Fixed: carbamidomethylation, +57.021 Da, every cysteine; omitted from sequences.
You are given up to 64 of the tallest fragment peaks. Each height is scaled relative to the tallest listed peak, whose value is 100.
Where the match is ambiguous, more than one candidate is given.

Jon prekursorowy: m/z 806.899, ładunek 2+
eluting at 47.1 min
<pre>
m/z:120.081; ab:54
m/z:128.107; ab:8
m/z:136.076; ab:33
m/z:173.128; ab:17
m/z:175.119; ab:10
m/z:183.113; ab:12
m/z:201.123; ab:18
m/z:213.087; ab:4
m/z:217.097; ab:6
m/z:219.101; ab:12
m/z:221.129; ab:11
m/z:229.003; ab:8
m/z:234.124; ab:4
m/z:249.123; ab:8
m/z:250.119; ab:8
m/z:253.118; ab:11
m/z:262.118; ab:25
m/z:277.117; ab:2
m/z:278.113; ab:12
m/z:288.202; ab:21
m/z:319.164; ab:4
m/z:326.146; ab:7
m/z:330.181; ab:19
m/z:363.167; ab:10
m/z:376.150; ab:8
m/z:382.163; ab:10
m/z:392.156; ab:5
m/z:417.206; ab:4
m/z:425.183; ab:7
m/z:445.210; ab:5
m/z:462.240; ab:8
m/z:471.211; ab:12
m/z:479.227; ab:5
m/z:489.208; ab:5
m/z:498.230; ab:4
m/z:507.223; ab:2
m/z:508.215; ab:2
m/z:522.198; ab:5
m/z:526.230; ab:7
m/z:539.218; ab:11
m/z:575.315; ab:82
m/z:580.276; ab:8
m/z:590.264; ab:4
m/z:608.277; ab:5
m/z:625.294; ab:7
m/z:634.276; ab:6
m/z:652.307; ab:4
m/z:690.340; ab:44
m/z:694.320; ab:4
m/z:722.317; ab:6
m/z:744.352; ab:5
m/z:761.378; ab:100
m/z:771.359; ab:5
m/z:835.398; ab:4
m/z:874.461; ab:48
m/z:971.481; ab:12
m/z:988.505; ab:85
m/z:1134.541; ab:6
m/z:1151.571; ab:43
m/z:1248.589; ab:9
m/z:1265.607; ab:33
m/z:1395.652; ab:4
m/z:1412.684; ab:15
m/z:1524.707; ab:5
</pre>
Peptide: VTFNYNLADGTELR
Confidence in the match: 99%
Mods: none | Calculated monoisotopic mass: 1611.7893 Da | Intensity explained: 82% | Species: Homo sapiens | Measured neutral mass: 1611.783 Da | Order not shown by the fragments: V1-T2, G10-E12
Ions assigned: 120.081 is immonium F, 136.076 is immonium Y, 173.128 is a2, 175.119 is y1, 183.113 is b2-H2O, 201.123 is b2, 221.129 is int. TF-CO, 234.124 is int. FN-CO, 249.123 is int. TF, 250.119 is int. NY-CO, 262.118 is int. FN, 278.113 is int. NY, 288.202 is y2, 330.181 is b3-H2O, 363.167 is int. TFN, 392.156 is int. NYN, 425.183 is int. FNY, 445.210 is b4-NH3, 526.230 is int. TFNY, 575.315 is y5, 608.277 is b5-NH3, 625.294 is b5, 690.340 is y6, 722.317 is b6-NH3, 744.352 is y7-NH3, 761.378 is y7, 835.398 is b7-NH3, 874.461 is y8, 971.481 is y9-NH3, 988.505 is y9, 1134.541 is y10-NH3, 1151.571 is y10, 1248.589 is y11-NH3, 1265.607 is y11, 1395.652 is y12-NH3, 1412.684 is y12

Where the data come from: Sample organism: Homo sapiens. Precursors were fragmented using HCD.